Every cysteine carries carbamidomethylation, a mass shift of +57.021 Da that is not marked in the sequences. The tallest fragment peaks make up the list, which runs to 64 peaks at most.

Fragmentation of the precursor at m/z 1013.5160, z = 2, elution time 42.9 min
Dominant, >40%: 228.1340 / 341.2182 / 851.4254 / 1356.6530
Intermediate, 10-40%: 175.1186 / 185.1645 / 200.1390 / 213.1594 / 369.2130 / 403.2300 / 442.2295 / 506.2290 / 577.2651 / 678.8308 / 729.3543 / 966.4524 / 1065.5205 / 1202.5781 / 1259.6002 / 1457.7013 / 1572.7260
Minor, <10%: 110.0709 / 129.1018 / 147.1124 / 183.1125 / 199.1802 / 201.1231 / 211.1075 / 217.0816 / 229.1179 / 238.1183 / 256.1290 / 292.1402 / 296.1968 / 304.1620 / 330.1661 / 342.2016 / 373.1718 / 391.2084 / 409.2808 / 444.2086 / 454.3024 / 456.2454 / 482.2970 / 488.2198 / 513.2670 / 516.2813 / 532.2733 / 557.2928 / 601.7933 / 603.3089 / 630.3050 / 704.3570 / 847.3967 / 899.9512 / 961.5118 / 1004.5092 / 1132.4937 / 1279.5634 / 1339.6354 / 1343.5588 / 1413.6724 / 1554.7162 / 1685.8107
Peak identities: 175.1186 = y1 +R; 304.1620 = y2 +E; 403.2300 = y3 +V; 532.2733 = y4 +E; 603.3089 = y5 +A; 704.3570 = y6 +T; 851.4254 = y7 +F; 966.4524 = y8 +D; 1065.5205 = y9 +V; 1202.5781 = y10 +H; 601.7933 = y10++; 1259.6002 = y11 +G; 630.3050 = y11++; 1356.6530 = y12 +P; 678.8308 = y12++; 1457.7013 = y13 +T; 729.3543 = y13++; 1572.7260 = y14 +D; 1685.8107 = y15 +I; 899.9512 = y16++ +L; 228.1340 = b2 +IN; 341.2182 = b3 +L; 454.3024 = b4 +I; 961.5118 = b9; 1339.6354 = y12-NH3; 1554.7162 = y14-H2O; 211.1075 = b2-NH3; 200.1390 = a2; 1004.5092 = p-H2O++; 201.1231 = int(ID-CO); 217.0816 = int(DT); 229.1179 = int(ID); 238.1183 = int(TPG-H2O); 256.1290 = int(TPG); 292.1402 = int(PGH); 330.1661 = int(IDT); 342.2016 = int(LID); 391.2084 = int(PGHV); 456.2454 = int(NLID); 110.0709 = Imm-H
Assignment: INLIDTPGHVDFTAEVER
Confidence: confident, 99%
Not ruled out: n/a
Modifications: none; Formula: C89H140N24O30; Monoisotopic mass: 2025.0167 Da; Error: +0.4 ppm; Intensity explained: 77%; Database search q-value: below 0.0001; Protein's organism: Prevotella intermedia
Likely also present: IVVTDGVFSM(+15.99)DGNVAPM(+15.99)DK [z=2] - 147.1124 = y1; 213.1594 = b2; 506.2290 = y4; 577.2651 = y5; 847.3967 = y8; 1343.5588 = y12

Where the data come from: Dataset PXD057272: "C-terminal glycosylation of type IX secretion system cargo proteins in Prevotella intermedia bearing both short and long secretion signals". Sample source (organism): Prevotella intermedia ATCC 25611 = DSM 20706. Sample conditions: strain: ATCC 25611; medium: brain-heart infusion and tryptic soy broth with hemin, vitamin K and cysteine; time: 24 h growth. Digestion of the proteins employed trypsin. The experiment used Orbitrap Fusion Lumos as its mass spectrometer.